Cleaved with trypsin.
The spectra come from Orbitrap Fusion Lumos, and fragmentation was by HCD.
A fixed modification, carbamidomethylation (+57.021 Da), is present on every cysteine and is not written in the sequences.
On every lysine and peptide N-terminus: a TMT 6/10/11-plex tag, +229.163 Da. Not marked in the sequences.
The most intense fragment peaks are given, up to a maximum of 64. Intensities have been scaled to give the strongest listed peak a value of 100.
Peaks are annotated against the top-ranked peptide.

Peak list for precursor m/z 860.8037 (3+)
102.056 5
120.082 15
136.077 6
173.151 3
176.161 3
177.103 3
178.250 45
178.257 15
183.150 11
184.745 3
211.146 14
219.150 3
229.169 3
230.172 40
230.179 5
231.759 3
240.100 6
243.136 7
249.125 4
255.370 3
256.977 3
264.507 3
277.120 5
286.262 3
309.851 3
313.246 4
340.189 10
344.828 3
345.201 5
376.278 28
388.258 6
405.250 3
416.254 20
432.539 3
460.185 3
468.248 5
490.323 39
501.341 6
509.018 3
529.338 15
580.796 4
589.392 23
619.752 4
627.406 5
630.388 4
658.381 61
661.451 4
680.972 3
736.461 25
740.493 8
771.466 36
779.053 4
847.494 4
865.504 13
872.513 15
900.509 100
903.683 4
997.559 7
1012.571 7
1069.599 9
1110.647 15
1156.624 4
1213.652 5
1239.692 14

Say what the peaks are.
900.509: b5, 658.381: b3, 230.172: intact tag, 490.323: y2, 771.466: b4, 376.278: y1, 736.461: y4, 589.392: y3, 416.254: b1, 120.082: Imm-F, 529.338: b2, 1110.647: b7, 872.513: a5, 211.146: int PL, 1239.692: b8, 865.504: y5, 183.150: int PL-CO, 340.189: int IEP, 1069.599: y7, 997.559: b6, 1012.571: y6, 243.136: int IE, 501.341: a2, 388.258: a1, 468.248: int PLEQ, 277.120: int FE, 102.056: Imm-E, 1213.652: y9, 1156.624: y8, 847.494: y5-H2O, 249.125: int FE-CO, 630.388: a3

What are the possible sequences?
WIEIEPLEQGSGFEFVNK
Reliability: 99%